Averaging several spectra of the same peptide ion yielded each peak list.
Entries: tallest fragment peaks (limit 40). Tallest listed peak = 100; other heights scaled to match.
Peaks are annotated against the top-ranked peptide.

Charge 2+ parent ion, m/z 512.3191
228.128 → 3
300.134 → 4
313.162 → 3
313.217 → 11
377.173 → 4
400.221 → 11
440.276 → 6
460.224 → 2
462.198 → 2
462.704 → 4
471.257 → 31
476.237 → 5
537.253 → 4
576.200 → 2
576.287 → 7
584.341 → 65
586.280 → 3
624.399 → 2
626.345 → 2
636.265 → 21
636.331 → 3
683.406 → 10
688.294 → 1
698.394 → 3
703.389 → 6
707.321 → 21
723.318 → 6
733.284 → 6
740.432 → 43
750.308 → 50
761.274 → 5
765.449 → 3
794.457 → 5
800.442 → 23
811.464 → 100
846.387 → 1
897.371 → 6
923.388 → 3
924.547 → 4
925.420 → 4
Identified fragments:
y4	400.221
y5 +A	471.257
y6 +L	584.341
y7 +V	683.406
y8 +G	740.432
y9 +A	811.464
y10 +L	924.547
b5	440.276
b7 +LA	624.399
int(AGV)	228.128
Matches:
1) VLAGVLAAPGR (secure, 99%)
Chemical formula: C46H82N14O12
Matched intensity: 56%

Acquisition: The sample material stems from Zea mays. Ions fragmented via CID.